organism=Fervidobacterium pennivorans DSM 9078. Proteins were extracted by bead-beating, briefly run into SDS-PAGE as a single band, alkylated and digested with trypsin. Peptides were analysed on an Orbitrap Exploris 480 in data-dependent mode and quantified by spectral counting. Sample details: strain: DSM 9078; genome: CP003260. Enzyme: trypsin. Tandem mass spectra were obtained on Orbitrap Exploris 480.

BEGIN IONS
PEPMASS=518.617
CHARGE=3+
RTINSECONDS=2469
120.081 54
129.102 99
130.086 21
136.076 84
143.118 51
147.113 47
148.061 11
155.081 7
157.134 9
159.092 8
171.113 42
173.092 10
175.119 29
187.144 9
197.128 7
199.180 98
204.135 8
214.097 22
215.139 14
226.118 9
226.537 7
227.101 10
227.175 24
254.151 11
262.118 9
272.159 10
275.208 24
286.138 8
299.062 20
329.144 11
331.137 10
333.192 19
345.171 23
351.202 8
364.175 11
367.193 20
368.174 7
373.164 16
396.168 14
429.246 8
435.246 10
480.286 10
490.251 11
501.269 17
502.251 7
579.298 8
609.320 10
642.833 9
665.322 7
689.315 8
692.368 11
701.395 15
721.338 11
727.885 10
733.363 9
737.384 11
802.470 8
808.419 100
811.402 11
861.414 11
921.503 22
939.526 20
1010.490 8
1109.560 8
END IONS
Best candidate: VAVDMVHEGLIDKK
Reliability: secure
Alternative assignments: -
Modifications: none | Elemental formula: C68H116N18O21S | Neutral mass: 1552.829 Da | Residues whose order the peaks leave open: D4-V6, E8-D12
Peak annotations: y1-H2O = 129.102; y1-NH3 = 130.086; a2 = 143.118; y1 = 147.113; b2 = 171.113; y2 = 275.208; int. AVD = 286.138; b4-H2O = 367.193; int. MVH = 368.174; y11²⁺ = 642.833; y12²⁺ = 692.368; y13²⁺ = 727.885; y7 = 802.470; y8 = 939.526
Likely co-fragmented peptide: IIAQEIGYK [z=2] - b2 = 227.175; y5 = 609.320; y6 = 737.384; y7 = 808.419; y8 = 921.503